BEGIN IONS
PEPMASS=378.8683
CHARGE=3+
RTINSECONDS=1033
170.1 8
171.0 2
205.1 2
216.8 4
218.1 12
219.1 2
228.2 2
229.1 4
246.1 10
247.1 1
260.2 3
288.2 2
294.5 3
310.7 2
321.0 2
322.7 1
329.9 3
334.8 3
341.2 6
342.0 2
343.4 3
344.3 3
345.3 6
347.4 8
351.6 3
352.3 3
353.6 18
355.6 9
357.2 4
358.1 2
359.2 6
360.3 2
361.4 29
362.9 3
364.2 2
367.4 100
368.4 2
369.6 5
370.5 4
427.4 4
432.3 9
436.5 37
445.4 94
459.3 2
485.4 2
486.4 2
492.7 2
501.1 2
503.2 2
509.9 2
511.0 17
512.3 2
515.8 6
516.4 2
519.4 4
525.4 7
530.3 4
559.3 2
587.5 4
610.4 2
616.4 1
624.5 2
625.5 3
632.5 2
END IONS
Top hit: NMEKLSSGLR [99%]
Modifications: none | Formula: C46H83N15O16S | Intensity explained: 38% | Bonds covered: 5 of 9 | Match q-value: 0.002 | Protein: Flagellin (hag, P02968) | Species: Bacillus subtilis | Neutral mass: 1133.583 Da
Fragment annotation:
m/z 218.1: a2
m/z 246.1: b2
m/z 260.2: y5++
m/z 345.3: y3
m/z 432.3: y4
m/z 436.5: y8-H2O++
m/z 445.4: y8++
m/z 511.0: y9++
m/z 519.4: y5

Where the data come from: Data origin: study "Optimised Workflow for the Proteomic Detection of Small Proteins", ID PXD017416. Taxonomy: Bacillus subtilis subsp. subtilis str. 168. Conditions of this sample: strain: 168 trp+; material: cells (intracellular proteins); extract: Arg-C digest; method: LTQ Orbitrap Elite, CID. Fragmentation mode: CID. Fragments were measured at unit resolution, so match them within 0.5 m/z.